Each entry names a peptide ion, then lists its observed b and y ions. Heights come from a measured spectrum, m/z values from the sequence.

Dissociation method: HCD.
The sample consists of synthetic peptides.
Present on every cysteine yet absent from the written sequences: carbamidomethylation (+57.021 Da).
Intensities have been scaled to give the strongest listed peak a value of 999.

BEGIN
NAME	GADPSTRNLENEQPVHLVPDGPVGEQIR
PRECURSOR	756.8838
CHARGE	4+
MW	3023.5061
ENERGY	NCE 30
peak	mz	Height	Annotation
1	129.066	276	b2
2	175.119	97	y1
3	244.093	220	b3
4	288.203	38	y2
5	341.146	13	b4
6	399.727	162	y7 2+
7	416.262	99	y3
8	428.238	48	y8 2+
9	456.730	55	b9 2+
10	521.252	72	b10 2+
11	534.278	211	y10 2+
12	545.304	122	y4
13	578.273	20	b11 2+
14	582.612	8	b16 3+
15	583.812	10	y11 2+
16	602.326	999	y5
17	620.306	11	b17 3+
18	642.794	46	b12 2+
19	685.326	13	b7
20	701.394	281	y6
21	706.824	24	b13 2+
22	708.883	34	y13 2+
23	755.350	11	b14 2+
24	758.418	18	y14 2+
25	798.447	199	y7
26	804.884	10	b15 2+
27	806.944	62	y15 2+
28	808.403	257	b23 3+
29	855.468	433	y8
30	870.973	10	y16 2+
31	873.414	172	b16 2+
32	895.463	30	y24 3+
33	912.453	63	b9
34	927.814	129	y25 3+
35	929.956	167	b17 2+
36	935.495	13	y17 2+
37	966.156	12	y26 3+
38	970.495	129	y9
39	979.490	247	b18 2+
40	992.516	127	y18 2+
41	1041.496	104	b10
42	1057.037	14	y19 2+
43	1067.548	674	y10
44	1085.530	29	b20 2+
45	1114.041	143	b21 2+
46	1155.539	20	b11
47	1166.616	120	y11
48	1279.700	61	y12
49	1284.582	48	b12
50	1412.640	29	b13
51	1416.759	27	y13
52	1608.761	21	b15
53	1612.881	8	y15
END

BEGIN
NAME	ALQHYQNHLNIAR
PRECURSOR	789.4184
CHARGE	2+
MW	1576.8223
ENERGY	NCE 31
peak	mz	Height	Annotation
1	175.119	245	y1
2	185.128	129	b2
3	246.156	181	y2
4	313.187	124	b3
5	359.240	110	y3
6	419.238	9	y7 2+
7	450.246	280	b4
8	473.283	265	y4
9	496.738	18	b8 2+
10	553.281	14	b9 2+
11	564.799	146	y9 2+
12	586.367	231	y5
13	610.302	78	b10 2+
14	613.309	206	b5
15	633.329	824	y10 2+
16	666.844	27	b11 2+
17	697.358	128	y11 2+
18	702.363	22	b12 2+
19	723.426	288	y6
20	741.368	105	b6
21	753.900	112	y12 2+
22	837.469	420	y7
23	855.411	76	b7
24	965.528	797	y8
25	992.470	75	b8
26	1105.554	48	b9
27	1128.591	999	y9
28	1219.597	58	b10
29	1265.650	538	y10
30	1332.681	52	b11
31	1393.708	65	y11
32	1403.718	39	b12
END

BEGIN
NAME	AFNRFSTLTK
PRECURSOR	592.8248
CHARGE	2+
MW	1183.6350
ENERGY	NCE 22
peak	mz	Height	Annotation
1	147.113	582	y1
2	248.160	684	y2
3	361.245	91	y3
4	469.248	67	b8 2+
5	483.772	80	y8 2+
6	519.772	236	b9 2+
7	549.324	67	y5
8	696.393	77	y6
9	824.405	95	b7
10	937.489	999	b8
11	1038.537	947	b9
END

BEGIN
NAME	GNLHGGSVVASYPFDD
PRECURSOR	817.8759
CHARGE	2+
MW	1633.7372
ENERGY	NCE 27
peak	mz	Height	Annotation
1	249.072	50	y2
2	396.140	63	y3
3	493.193	999	y4
4	656.256	152	y5
5	722.358	75	b8
6	821.426	173	b9
7	892.464	208	b10
8	979.496	159	b11
9	1142.559	335	b12
END

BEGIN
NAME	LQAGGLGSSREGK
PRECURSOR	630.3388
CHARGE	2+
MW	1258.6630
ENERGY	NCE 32
peak	mz	Height	Annotation
1	147.113	85	y1
2	242.150	536	b2
3	313.187	90	b3
4	427.230	87	b5
5	509.767	249	y11 2+
6	557.286	61	b12 2+
7	573.797	74	y12 2+
8	663.342	66	y6
9	720.363	305	y7
10	833.448	80	y8
11	890.469	170	y9
12	947.490	357	y10
13	1018.528	999	y11
END

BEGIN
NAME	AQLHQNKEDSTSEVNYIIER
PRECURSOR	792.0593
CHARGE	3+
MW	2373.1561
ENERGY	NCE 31
peak	mz	Height	Annotation
1	175.119	207	y1
2	200.103	495	b2
3	304.162	103	y2
4	313.187	117	b3
5	417.246	308	y3
6	450.246	126	b4
7	475.246	144	b8 2+
8	530.330	329	y4
9	532.760	189	b9 2+
10	576.276	82	b10 2+
11	578.305	112	b5
12	626.799	135	b11 2+
13	670.315	75	b12 2+
14	692.347	161	b6
15	693.393	389	y5
16	734.837	247	b13 2+
17	807.436	999	y6
18	820.442	57	b7
19	841.392	100	b15 2+
20	841.915	126	y14 2+
21	898.937	52	y15 2+
22	906.504	564	y7
23	1031.495	174	y17 2+
24	1035.547	330	y8
25	1064.512	74	b9
26	1088.037	130	y18 2+
27	1122.579	447	y9
28	1151.544	47	b10
29	1223.627	134	y10
30	1252.592	72	b11
31	1310.659	146	y11
32	1425.686	88	y12
END

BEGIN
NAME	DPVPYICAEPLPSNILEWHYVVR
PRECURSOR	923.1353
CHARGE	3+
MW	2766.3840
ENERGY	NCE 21
peak	mz	Height	Annotation
1	175.119	29	y1
2	213.087	119	b2
3	274.187	15	y2
4	312.155	527	b3
5	373.256	18	y3
6	409.208	44	b4
7	430.232	16	y6 2+
8	536.319	26	y4
9	551.296	16	y8 2+
10	572.271	46	b5
11	673.378	40	y5
12	685.356	149	b6
13	756.902	150	y12 2+
14	845.386	36	b7
15	859.457	35	y6
16	861.970	254	y14 2+
17	916.423	49	b8
18	926.491	101	y15 2+
19	962.010	110	y16 2+
20	988.500	36	y7
21	1042.025	380	y17 2+
22	1045.466	89	b9
23	1098.567	136	y18 2+
24	1101.584	53	y8
25	1116.543	18	b19 2+
26	1180.099	50	y19 2+
27	1198.075	11	b20 2+
28	1228.625	999	y20 2+
29	1255.603	72	b11
30	1278.159	29	y21 2+
31	1297.143	10	b22 2+
32	1352.656	82	b12
33	1512.796	48	y12
END

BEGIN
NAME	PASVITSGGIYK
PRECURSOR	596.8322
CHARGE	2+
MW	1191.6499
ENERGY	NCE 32
peak	mz	Height	Annotation
1	147.113	136	y1
2	169.097	903	b2
3	256.129	716	b3
4	310.176	370	y2
5	355.198	466	b4
6	419.737	13	y8 2+
7	423.260	62	y3
8	468.282	107	b5
9	480.282	93	y4
10	537.303	205	y5
11	569.329	24	b6
12	624.335	384	y6
13	656.361	15	b7
14	725.383	999	y7
15	770.404	44	b9
16	838.467	988	y8
17	883.488	29	b10
18	937.535	273	y9
19	1024.567	944	y10
20	1046.552	3	b11
21	1095.604	487	y11
END

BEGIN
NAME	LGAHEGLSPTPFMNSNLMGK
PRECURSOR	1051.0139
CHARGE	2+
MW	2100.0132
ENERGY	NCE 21
peak	mz	Height	Annotation
1	379.209	185	b4
2	508.251	379	b5
3	565.273	175	b6
4	678.357	684	b7
5	765.389	999	b8
6	894.417	156	y8
7	930.443	402	y17 2+
8	949.450	200	b18 2+
9	963.489	294	b10
10	965.961	254	y18 2+
11	1138.538	267	y10
12	1336.639	907	y12
13	1423.671	806	y13
14	1593.776	305	y15
END

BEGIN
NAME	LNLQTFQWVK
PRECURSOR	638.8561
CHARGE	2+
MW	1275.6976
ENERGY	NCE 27
peak	mz	Height	Annotation
1	147.113	193	y1
2	228.134	999	b2
3	246.181	91	y2
4	341.218	271	b3
5	432.261	184	y3
6	468.751	23	y7 2+
7	469.277	51	b4
8	525.293	105	y8 2+
9	560.319	111	y4
10	570.325	24	b5
11	582.314	25	y9 2+
12	707.388	234	y5
13	717.393	14	b6
14	808.435	729	y6
15	845.452	17	b7
16	936.494	490	y7
17	1049.578	508	y8
18	1130.599	22	b9
19	1163.621	98	y9
END

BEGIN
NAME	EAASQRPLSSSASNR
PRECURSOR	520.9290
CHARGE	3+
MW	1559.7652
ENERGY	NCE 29
peak	mz	Height	Annotation
1	175.119	35	y1
2	201.087	119	b2
3	224.119	6	y4 2+
4	267.635	26	y5 2+
5	272.124	21	b3
6	289.162	21	y2
7	311.151	32	y6 2+
8	354.667	7	y7 2+
9	376.194	179	y3
10	447.231	229	y4
11	459.736	31	y9 2+
12	534.263	307	y5
13	537.786	391	y10 2+
14	593.297	91	b12 2+
15	601.815	455	y11 2+
16	621.295	268	y6
17	636.813	90	b13 2+
18	643.316	5	b6
19	645.331	904	y12 2+
20	680.850	999	y13 2+
21	693.834	20	b14 2+
22	708.327	272	y7
23	716.369	164	y14 2+
24	821.411	36	y8
25	918.464	89	y9
26	940.485	4	b9
END

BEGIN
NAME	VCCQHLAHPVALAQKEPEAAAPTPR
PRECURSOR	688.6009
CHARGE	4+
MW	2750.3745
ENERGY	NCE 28
peak	mz	Height	Annotation
1	175.119	7	y1
2	235.640	66	y4 2+
3	260.106	185	b2
4	271.158	16	y5 2+
5	272.172	23	y2
6	342.195	6	y7 2+
7	373.219	8	y3
8	420.137	31	b3
9	455.243	999	y9 2+
10	470.272	447	y4
11	503.721	259	b8 2+
12	519.764	48	y10 2+
13	541.309	199	y5
14	548.196	15	b4
15	552.247	43	b9 2+
16	571.961	12	b15 3+
17	582.656	282	y17 3+
18	583.812	49	y11 2+
19	601.781	170	b10 2+
20	612.346	235	y6
21	614.975	432	b16 3+
22	628.343	38	y18 3+
23	637.300	144	b11 2+
24	647.326	50	b17 3+
25	652.022	32	y19 3+
26	683.383	323	y7
27	685.254	34	b5
28	689.716	47	y20 3+
29	690.340	99	b18 3+
30	693.842	110	b12 2+
31	714.019	100	b19 3+
32	729.361	154	b13 2+
33	735.403	78	y21 3+
34	737.698	78	b20 3+
35	739.902	72	y14 2+
36	761.377	107	b21 3+
37	775.420	209	y15 2+
38	778.089	33	y22 3+
39	793.390	196	b14 2+
40	798.339	41	b6
41	812.426	69	y8
42	824.954	41	y16 2+
43	831.432	238	y23 3+
44	857.437	78	b15 2+
45	869.376	63	b7
46	873.481	148	y17 2+
47	884.776	50	y24 3+
48	909.479	475	y9
49	921.959	234	b16 2+
50	1006.435	167	b8
51	1038.521	68	y10
52	1166.616	14	y11
53	1166.630	14	y22 2+
54	1457.714	7	b13
END

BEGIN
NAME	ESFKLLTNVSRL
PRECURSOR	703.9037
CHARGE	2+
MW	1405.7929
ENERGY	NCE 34
peak	mz	Height	Annotation
1	132.102	7	y1
2	217.082	147	b2
3	288.203	38	y2
4	364.150	53	b3
5	375.235	119	y3
6	410.234	2	b7 2+
7	458.285	22	y8 2+
8	474.303	68	y4
9	492.245	76	b4
10	522.332	208	y9 2+
11	560.306	11	b10 2+
12	588.346	218	y5
13	595.866	74	y10 2+
14	605.329	201	b5
15	638.356	72	b11 2+
16	639.382	44	y11 2+
17	689.394	726	y6
18	718.413	52	b6
19	802.478	999	y7
20	819.461	8	b7
21	915.562	835	y8
22	933.504	3	b8
23	1032.572	5	b9
24	1043.657	161	y9
25	1119.604	2	b10
26	1190.726	37	y10
27	1277.758	5	y11
END